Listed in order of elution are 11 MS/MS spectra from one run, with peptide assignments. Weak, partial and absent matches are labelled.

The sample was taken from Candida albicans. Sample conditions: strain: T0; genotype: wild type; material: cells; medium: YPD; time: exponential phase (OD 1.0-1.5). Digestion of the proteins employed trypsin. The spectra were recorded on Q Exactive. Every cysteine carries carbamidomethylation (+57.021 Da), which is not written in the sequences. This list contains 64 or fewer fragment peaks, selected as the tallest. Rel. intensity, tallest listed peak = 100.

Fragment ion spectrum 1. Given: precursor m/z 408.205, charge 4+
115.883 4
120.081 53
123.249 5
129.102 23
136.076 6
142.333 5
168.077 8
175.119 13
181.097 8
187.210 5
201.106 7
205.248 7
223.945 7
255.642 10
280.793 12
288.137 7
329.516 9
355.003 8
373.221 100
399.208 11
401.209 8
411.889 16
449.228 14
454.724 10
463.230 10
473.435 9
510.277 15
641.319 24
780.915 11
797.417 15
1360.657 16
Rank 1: QGFPM[+15.9949]KQGVMHPTR
P(correct): 0.90
Source protein: Small ribosomal subunit protein eS6 (RPS6A, A0A1D8PL99)
Protein positions: 59-72
Ions assigned:
115.883 4 unassigned
120.081 53 imm F
123.249 5 unassigned
129.102 23 unassigned
136.076 6 unassigned
142.333 5 unassigned
168.077 8 b2-H2O
175.119 13 y1
181.097 8 unassigned
187.210 5 unassigned
201.106 7 unassigned
205.248 7 unassigned
223.945 7 unassigned
255.642 10 y4^2
280.793 12 unassigned
288.137 7 int(GVM)
329.516 9 unassigned
355.003 8 unassigned
373.221 100 y3
399.208 11 y7^2
401.209 8 unassigned
411.889 16 unassigned
449.228 14 unassigned
454.724 10 y8-NH3^2
463.230 10 unassigned
473.435 9 unassigned
510.277 15 y4
641.319 24 y5
780.915 11 unassigned
797.417 15 y7
1360.657 16 unassigned

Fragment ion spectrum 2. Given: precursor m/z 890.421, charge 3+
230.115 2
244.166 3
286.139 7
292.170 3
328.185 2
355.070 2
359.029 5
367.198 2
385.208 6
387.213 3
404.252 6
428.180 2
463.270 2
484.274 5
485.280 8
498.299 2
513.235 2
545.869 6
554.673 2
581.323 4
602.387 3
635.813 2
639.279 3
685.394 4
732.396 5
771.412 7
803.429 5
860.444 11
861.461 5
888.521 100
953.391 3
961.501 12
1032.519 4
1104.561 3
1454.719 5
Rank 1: SAATSDAAGTTSGTAAGTSAATGAATGTSAPK
P(correct): 0.60
Ions assigned:
230.115 2 b3
244.166 3 y2
286.139 7 unassigned
292.170 3 unassigned
328.185 2 unassigned
355.070 2 unassigned
359.029 5 unassigned
367.198 2 unassigned
385.208 6 y4-NH3
387.213 3 unassigned
404.252 6 unassigned
428.180 2 unassigned
463.270 2 unassigned
484.274 5 unassigned
485.280 8 y5-H2O
498.299 2 unassigned
513.235 2 unassigned
545.869 6 unassigned
554.673 2 unassigned
581.323 4 unassigned
602.387 3 unassigned
635.813 2 unassigned
639.279 3 unassigned
685.394 4 unassigned
732.396 5 y8
771.412 7 unassigned
803.429 5 y9
860.444 11 y10
861.461 5 unassigned
888.521 100 unassigned
953.391 3 unassigned
961.501 12 y11
1032.519 4 y12
1104.561 3 unassigned
1454.719 5 unassigned

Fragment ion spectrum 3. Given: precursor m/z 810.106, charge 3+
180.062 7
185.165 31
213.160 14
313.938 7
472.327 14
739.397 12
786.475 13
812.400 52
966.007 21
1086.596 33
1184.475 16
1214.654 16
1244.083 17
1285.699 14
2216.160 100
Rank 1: IVSSIEQKEEAKGNESQVALIR
P(correct): 0.60
Ions assigned:
180.062 7 unassigned
185.165 31 a2
213.160 14 b2
313.938 7 unassigned
472.327 14 y4
739.397 12 b7-H2O
786.475 13 y7
812.400 52 unassigned
966.007 21 unassigned
1086.596 33 y10
1184.475 16 unassigned
1214.654 16 precursor^2
1244.083 17 unassigned
1285.699 14 y12
2216.160 100 y20

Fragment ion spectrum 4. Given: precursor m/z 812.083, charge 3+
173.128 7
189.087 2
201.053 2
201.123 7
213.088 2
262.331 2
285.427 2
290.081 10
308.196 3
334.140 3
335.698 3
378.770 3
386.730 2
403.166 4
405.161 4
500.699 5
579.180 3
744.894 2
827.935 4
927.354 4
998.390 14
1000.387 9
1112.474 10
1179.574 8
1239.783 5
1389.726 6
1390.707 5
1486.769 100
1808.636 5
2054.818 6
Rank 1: SLYTSIDPAPPLATNDSTSKVEK
P(correct): 0.60
Ions assigned:
173.128 7 a2
189.087 2 int(TS)
201.053 2 unassigned
201.123 7 b2
213.088 2 int(DP)
262.331 2 unassigned
285.427 2 unassigned
290.081 10 unassigned
308.196 3 int(PPL)
334.140 3 unassigned
335.698 3 unassigned
378.770 3 unassigned
386.730 2 unassigned
403.166 4 unassigned
405.161 4 unassigned
500.699 5 unassigned
579.180 3 unassigned
744.894 2 unassigned
827.935 4 y16^2
927.354 4 unassigned
998.390 14 unassigned
1000.387 9 unassigned
1112.474 10 unassigned
1179.574 8 y11
1239.783 5 unassigned
1389.726 6 y13
1390.707 5 unassigned
1486.769 100 y14
1808.636 5 unassigned
2054.818 6 unassigned

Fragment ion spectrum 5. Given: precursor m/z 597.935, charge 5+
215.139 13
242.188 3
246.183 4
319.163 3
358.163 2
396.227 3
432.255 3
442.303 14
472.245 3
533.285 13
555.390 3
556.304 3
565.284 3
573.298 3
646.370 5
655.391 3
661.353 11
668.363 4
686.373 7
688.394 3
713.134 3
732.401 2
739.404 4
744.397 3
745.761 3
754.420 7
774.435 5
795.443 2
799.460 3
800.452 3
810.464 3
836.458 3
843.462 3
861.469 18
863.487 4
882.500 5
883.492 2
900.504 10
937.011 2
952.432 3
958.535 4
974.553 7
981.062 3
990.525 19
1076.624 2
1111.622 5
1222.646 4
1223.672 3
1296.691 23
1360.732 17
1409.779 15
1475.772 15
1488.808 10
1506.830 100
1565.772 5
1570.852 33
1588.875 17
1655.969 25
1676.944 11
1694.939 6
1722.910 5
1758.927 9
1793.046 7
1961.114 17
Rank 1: TLTIIKDDITLSTPLHM[+15.9949]AAANGHLPVVK
P(correct): 0.90
Source protein: Uncharacterized protein (CAALFM_C704140CA, A0A1D8PRI6)
Protein positions: 41-68
Ions assigned:
215.139 13 b2
242.188 3 unassigned
246.183 4 y2
319.163 3 unassigned
358.163 2 unassigned
396.227 3 unassigned
432.255 3 y8^2
442.303 14 y4
472.245 3 unassigned
533.285 13 unassigned
555.390 3 y5
556.304 3 unassigned
565.284 3 unassigned
573.298 3 unassigned
646.370 5 unassigned
655.391 3 unassigned
661.353 11 unassigned
668.363 4 unassigned
686.373 7 unassigned
688.394 3 unassigned
713.134 3 unassigned
732.401 2 unassigned
739.404 4 unassigned
744.397 3 unassigned
745.761 3 unassigned
754.420 7 unassigned
774.435 5 unassigned
795.443 2 unassigned
799.460 3 unassigned
800.452 3 unassigned
810.464 3 unassigned
836.458 3 y16^2
843.462 3 unassigned
861.469 18 unassigned
863.487 4 unassigned
882.500 5 b8-H2O
883.492 2 b8-NH3
900.504 10 b8
937.011 2 unassigned
952.432 3 unassigned
958.535 4 unassigned
974.553 7 unassigned
981.062 3 unassigned
990.525 19 unassigned
1076.624 2 y11
1111.622 5 unassigned
1222.646 4 y23^2
1223.672 3 y12
1296.691 23 unassigned
1360.732 17 y13
1409.779 15 unassigned
1475.772 15 unassigned
1488.808 10 unassigned
1506.830 100 unassigned
1565.772 5 unassigned
1570.852 33 y15
1588.875 17 unassigned
1655.969 25 unassigned
1676.944 11 unassigned
1694.939 6 y17-CH4SO
1722.910 5 unassigned
1758.927 9 y17
1793.046 7 unassigned
1961.114 17 unassigned
Likely interfering peptide: LGLPIGQHISIGATIDGK, charge 3, m/z 597.34; its peaks: 319.16 = y3, 661.35 = y7, 774.44 = y8, 861.47 = y9, 974.55 = y10, 1296.69 = y13, 1409.78 = y14, 1506.83 = y15, 1676.94 = y17

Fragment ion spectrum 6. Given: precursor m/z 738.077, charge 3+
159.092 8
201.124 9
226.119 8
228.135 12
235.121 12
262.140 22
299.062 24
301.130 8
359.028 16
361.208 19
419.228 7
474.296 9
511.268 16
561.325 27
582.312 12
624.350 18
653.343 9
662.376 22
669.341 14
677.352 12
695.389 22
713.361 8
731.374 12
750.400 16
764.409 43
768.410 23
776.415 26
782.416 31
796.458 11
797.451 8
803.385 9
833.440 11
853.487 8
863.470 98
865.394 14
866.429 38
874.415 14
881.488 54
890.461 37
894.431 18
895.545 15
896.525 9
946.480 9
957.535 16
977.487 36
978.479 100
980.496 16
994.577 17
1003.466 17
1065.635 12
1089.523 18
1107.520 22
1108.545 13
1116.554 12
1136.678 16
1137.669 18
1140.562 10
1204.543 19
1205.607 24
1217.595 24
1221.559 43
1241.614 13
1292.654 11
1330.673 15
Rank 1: KLVGPTAEVIGAVSGGVDSTVGAK
P(correct): 0.90
Source protein: GMP synthase [glutamine-hydrolyzing] (GUA1, Q5APF2)
Protein positions: 223-246
Ions assigned:
159.092 8 unassigned
201.124 9 y2-NH3
226.119 8 unassigned
228.135 12 unassigned
235.121 12 unassigned
262.140 22 unassigned
299.062 24 unassigned
301.130 8 unassigned
359.028 16 unassigned
361.208 19 unassigned
419.228 7 unassigned
474.296 9 unassigned
511.268 16 unassigned
561.325 27 unassigned
582.312 12 unassigned
624.350 18 unassigned
653.343 9 unassigned
662.376 22 unassigned
669.341 14 unassigned
677.352 12 y7
695.389 22 unassigned
713.361 8 unassigned
731.374 12 unassigned
750.400 16 unassigned
764.409 43 y17-H2O^2
768.410 23 unassigned
776.415 26 y8
782.416 31 unassigned
796.458 11 b8
797.451 8 unassigned
803.385 9 unassigned
833.440 11 y9
853.487 8 unassigned
863.470 98 unassigned
865.394 14 unassigned
866.429 38 unassigned
874.415 14 unassigned
881.488 54 unassigned
890.461 37 y10
894.431 18 unassigned
895.545 15 unassigned
896.525 9 unassigned
946.480 9 unassigned
957.535 16 unassigned
977.487 36 y11
978.479 100 unassigned
980.496 16 unassigned
994.577 17 unassigned
1003.466 17 unassigned
1065.635 12 b11
1089.523 18 unassigned
1107.520 22 unassigned
1108.545 13 unassigned
1116.554 12 unassigned
1136.678 16 b12
1137.669 18 unassigned
1140.562 10 unassigned
1204.543 19 unassigned
1205.607 24 unassigned
1217.595 24 unassigned
1221.559 43 unassigned
1241.614 13 unassigned
1292.654 11 unassigned
1330.673 15 unassigned
Likely interfering peptide: LPHYLASVLNEDSNTSLVDK, charge 3, m/z 739.05; its peaks: 262.14 = y2, 361.21 = y3, 474.30 = y4, 511.27 = b4, 561.33 = y5, 624.35 = b5, 662.38 = y6, 695.39 = b6, 881.49 = b8, 978.48 = y9, 994.58 = b9, 1107.52 = y10, 1221.56 = y11

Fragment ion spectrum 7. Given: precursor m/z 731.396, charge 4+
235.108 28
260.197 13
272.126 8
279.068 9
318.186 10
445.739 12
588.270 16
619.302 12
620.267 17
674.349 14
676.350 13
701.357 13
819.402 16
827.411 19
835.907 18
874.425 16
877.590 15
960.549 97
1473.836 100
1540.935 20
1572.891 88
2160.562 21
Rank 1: DFKDKANVDGFLVGGASLKPEFVDIIK
P(correct): 0.60
Ions assigned:
235.108 28 a2
260.197 13 y2
272.126 8 int(VDG)
279.068 9 unassigned
318.186 10 unassigned
445.739 12 unassigned
588.270 16 int(PEFVD)
619.302 12 b11^2
620.267 17 unassigned
674.349 14 unassigned
676.350 13 unassigned
701.357 13 int(PEFVDI)
819.402 16 b7
827.411 19 unassigned
835.907 18 unassigned
874.425 16 unassigned
877.590 15 unassigned
960.549 97 y8
1473.836 100 y14
1540.935 20 unassigned
1572.891 88 y15
2160.562 21 unassigned

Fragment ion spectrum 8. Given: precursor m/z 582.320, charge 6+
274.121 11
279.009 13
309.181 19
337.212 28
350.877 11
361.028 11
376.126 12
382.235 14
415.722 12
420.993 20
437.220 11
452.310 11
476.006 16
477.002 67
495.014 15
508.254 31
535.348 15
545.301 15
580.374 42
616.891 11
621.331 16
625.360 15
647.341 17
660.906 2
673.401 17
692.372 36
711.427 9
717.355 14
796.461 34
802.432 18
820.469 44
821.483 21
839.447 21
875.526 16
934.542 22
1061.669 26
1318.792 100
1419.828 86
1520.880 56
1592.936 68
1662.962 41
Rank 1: AEVHALAFSPNRYWLAAATTSGIKIFKLQER
P(correct): 0.90
Source protein: Small ribosomal subunit protein RACK1 (ASC1, P83774)
Protein positions: 235-265
Ions assigned:
274.121 11 unassigned
279.009 13 unassigned
309.181 19 unassigned
337.212 28 unassigned
350.877 11 unassigned
361.028 11 unassigned
376.126 12 unassigned
382.235 14 unassigned
415.722 12 unassigned
420.993 20 unassigned
437.220 11 b4
452.310 11 unassigned
476.006 16 unassigned
477.002 67 unassigned
495.014 15 unassigned
508.254 31 b5
535.348 15 unassigned
545.301 15 y4
580.374 42 unassigned
616.891 11 unassigned
621.331 16 b6
625.360 15 unassigned
647.341 17 b12^2
660.906 2 unassigned
673.401 17 y5
692.372 36 b7
711.427 9 unassigned
717.355 14 unassigned
796.461 34 y14^2
802.432 18 unassigned
820.469 44 y6
821.483 21 unassigned
839.447 21 b8
875.526 16 unassigned
934.542 22 unassigned
1061.669 26 unassigned
1318.792 100 y11
1419.828 86 y12
1520.880 56 y13
1592.936 68 unassigned
1662.962 41 y15

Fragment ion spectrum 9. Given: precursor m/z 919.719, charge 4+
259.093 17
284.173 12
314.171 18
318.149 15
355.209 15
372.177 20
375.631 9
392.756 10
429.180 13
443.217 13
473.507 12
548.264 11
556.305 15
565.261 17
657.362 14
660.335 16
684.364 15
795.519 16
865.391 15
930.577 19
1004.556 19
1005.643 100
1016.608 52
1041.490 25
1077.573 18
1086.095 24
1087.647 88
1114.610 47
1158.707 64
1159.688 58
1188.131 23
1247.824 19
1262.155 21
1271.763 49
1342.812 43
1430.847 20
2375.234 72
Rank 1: ALEELGAGDQGIM[+15.9949]FGYATDETDEKLPLTILLAHK
P(correct): 0.90
Source protein: S-adenosylmethionine synthase (SAM2, A0A1D8PF68)
Protein positions: 116-149
Ions assigned:
259.093 17 int(EE)
284.173 12 y2
314.171 18 b3
318.149 15 int(GIM[+15.9949])
355.209 15 y3
372.177 20 int(LEE)
375.631 9 unassigned
392.756 10 unassigned
429.180 13 unassigned
443.217 13 b4
473.507 12 unassigned
548.264 11 unassigned
556.305 15 b5
565.261 17 unassigned
657.362 14 unassigned
660.335 16 unassigned
684.364 15 b7
795.519 16 y7
865.391 15 unassigned
930.577 19 unassigned
1004.556 19 y18^2
1005.643 100 y9
1016.608 52 unassigned
1041.490 25 b11
1077.573 18 y19-NH3^2
1086.095 24 y19^2
1087.647 88 unassigned
1114.610 47 y20^2
1158.707 64 unassigned
1159.688 58 unassigned
1188.131 23 y21^2
1247.824 19 unassigned
1262.155 21 unassigned
1271.763 49 unassigned
1342.812 43 unassigned
1430.847 20 unassigned
2375.234 72 y21
Likely interfering peptide: YATASAIAASAVTSLVLAR, charge 2, m/z 918.51; its peaks: 565.26 = b6, 1016.61 = y10, 1087.65 = y11, 1342.81 = y14

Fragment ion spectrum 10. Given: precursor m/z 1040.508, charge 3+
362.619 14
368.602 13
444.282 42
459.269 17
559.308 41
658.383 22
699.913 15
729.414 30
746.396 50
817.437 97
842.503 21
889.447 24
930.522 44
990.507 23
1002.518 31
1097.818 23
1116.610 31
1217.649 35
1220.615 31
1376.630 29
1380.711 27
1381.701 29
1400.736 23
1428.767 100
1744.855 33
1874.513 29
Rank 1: FAEKDAQVLFASTDSEYTWLAWTNVAR
P(correct): 0.90
Source protein: Peroxiredoxin TSA1-B (TSA1B, P0CU34)
Protein positions: 62-88
Ions assigned:
362.619 14 unassigned
368.602 13 unassigned
444.282 42 unassigned
459.269 17 y4
559.308 41 unassigned
658.383 22 unassigned
699.913 15 unassigned
729.414 30 unassigned
746.396 50 y6
817.437 97 y7
842.503 21 unassigned
889.447 24 b8
930.522 44 y8
990.507 23 unassigned
1002.518 31 b9
1097.818 23 unassigned
1116.610 31 y9
1217.649 35 y10
1220.615 31 unassigned
1376.630 29 unassigned
1380.711 27 y11
1381.701 29 unassigned
1400.736 23 unassigned
1428.767 100 unassigned
1744.855 33 unassigned
1874.513 29 unassigned

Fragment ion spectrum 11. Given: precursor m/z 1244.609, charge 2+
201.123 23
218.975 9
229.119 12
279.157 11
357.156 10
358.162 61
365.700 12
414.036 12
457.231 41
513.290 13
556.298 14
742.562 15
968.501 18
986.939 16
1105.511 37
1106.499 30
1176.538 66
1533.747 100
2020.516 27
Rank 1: DIEVVAVNDPFIAPDYAAYMFK
P(correct): 0.90
Source protein: Glyceraldehyde-3-phosphate dehydrogenase (TDH3, Q5ADM7)
Protein positions: 26-47
Ions assigned:
201.123 23 a2
218.975 9 unassigned
229.119 12 b2
279.157 11 unassigned
357.156 10 unassigned
358.162 61 b3
365.700 12 unassigned
414.036 12 unassigned
457.231 41 b4
513.290 13 unassigned
556.298 14 b5
742.562 15 unassigned
968.501 18 unassigned
986.939 16 unassigned
1105.511 37 y9
1106.499 30 unassigned
1176.538 66 y10
1533.747 100 y13
2020.516 27 unassigned